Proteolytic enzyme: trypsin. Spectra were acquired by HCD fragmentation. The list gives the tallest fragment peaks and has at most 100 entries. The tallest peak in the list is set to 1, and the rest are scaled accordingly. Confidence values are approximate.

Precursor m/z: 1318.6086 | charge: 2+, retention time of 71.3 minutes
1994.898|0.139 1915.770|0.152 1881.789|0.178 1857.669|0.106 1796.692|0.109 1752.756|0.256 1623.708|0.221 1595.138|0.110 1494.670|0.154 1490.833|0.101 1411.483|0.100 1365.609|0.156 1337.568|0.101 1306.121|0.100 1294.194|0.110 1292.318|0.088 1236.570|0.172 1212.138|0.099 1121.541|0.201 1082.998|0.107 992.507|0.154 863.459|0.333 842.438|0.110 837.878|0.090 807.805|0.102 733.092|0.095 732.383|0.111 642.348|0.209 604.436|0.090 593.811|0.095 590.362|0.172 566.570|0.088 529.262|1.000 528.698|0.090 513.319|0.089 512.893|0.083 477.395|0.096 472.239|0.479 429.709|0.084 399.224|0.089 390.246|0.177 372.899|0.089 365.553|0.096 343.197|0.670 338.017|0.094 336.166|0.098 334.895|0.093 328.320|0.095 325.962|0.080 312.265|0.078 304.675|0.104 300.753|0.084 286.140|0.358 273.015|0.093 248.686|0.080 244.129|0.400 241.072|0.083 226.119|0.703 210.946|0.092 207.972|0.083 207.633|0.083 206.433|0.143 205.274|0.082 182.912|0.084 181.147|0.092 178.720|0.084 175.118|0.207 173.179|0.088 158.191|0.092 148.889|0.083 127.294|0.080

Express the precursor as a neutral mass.
The expression (m/z − 1.00728) × 2 evaluates to 2635.203 Da.

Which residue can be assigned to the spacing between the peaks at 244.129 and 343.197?
Spacing 99.068 -> valine (V), residue mass 99.068.

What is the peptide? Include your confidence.
(carb)-SIVEGIIEEEEEDEEGSESISKR, probability 99%

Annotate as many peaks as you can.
{"175.118": "y1", "226.119": "b2-18", "244.129": "b2", "286.140": "internal-VEG", "343.197": "b3", "390.246": "y3", "399.224": "internal-IVEG", "472.239": "b4", "529.262": "b5", "590.362": "y5", "642.348": "b6", "863.459": "y8", "992.507": "y9", "1082.998": "y19(2+)", "1121.541": "y10", "1236.570": "y11", "1365.609": "y12", "1494.670": "y13", "1623.708": "y14", "1752.756": "y15", "1881.789": "y16", "1994.898": "y17"}

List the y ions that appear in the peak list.
y1, y3, y5, y8, y9, y10, y11, y12, y13, y14, y15, y16, y17 and y19.

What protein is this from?
Protein phosphatase methylesterase 1 (PPME1, Q9Y570), residues 249 to 271.